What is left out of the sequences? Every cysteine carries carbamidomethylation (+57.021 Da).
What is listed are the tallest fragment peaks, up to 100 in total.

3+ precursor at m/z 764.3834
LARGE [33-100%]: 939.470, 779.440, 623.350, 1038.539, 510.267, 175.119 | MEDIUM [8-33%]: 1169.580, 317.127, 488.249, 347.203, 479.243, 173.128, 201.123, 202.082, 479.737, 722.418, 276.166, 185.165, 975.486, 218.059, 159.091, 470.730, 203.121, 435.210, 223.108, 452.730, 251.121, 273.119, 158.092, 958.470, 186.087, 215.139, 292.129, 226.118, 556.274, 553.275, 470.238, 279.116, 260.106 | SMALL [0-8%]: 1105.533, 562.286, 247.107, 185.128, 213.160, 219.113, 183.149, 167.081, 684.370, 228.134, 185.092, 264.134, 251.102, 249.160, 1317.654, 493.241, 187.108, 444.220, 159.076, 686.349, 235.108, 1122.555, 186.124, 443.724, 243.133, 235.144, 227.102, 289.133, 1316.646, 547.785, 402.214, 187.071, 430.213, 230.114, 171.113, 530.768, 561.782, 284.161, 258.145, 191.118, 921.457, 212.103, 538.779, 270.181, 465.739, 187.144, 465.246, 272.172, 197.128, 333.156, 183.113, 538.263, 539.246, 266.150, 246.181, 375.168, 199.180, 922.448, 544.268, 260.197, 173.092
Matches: {"QYKPSVSNAFMVCGVLYATR": 0.99}
Modified residues: only the fixed ones
Molecular formula: C102H159N27O29S2
Calculated monoisotopic mass: 2290.1238 Da
Error: +2.0 ppm
Intensity explained: 72%
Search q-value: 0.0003
Observed mass: 2290.128 Da
Order not shown by the fragments: Q1-Y2, K3-N8
Fragment matches:
158.092: y1-17
167.081: PS-18 internal
173.092: AT internal
175.119: y1
185.092: PS internal
185.165: VL-28 internal
186.087: NA internal
187.108: SV internal
191.118: AF-28 internal
202.082: SN internal
213.160: VL internal
218.059: CG internal
219.113: AF internal
235.108: YA internal
251.121: FM-28 internal
260.106: VC internal
264.134: a2
266.150: PSV-18 internal
270.181: GVL internal
273.119: SNA internal
276.166: y2
279.116: FM internal
284.161: PSV internal
292.129: b2
317.127: VCG internal
333.156: NAF internal
347.203: y3
402.214: b3-18
430.213: CGVL internal
443.724: b8-18^2+
444.220: b8-17^2+
452.730: b8^2+
470.238: y8^2+
479.243: b9-18^2+
479.737: b9-17^2+
488.249: b9^2+
493.241: y4-17
510.267: y4
556.274: PSVSNA internal
561.782: b10^2+
623.350: y5
686.349: b6-17
722.418: y6
779.440: y7
921.457: y8-18
922.448: y8-17
939.470: y8
958.470: b9-17
975.486: b9
1038.539: y9
1105.533: b10-17
1122.555: b10
1169.580: y10
1316.646: y11
1317.654: y11 iso1

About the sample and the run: Digestion enzyme: trypsin. Run on Q Exactive, fragmented with HCD.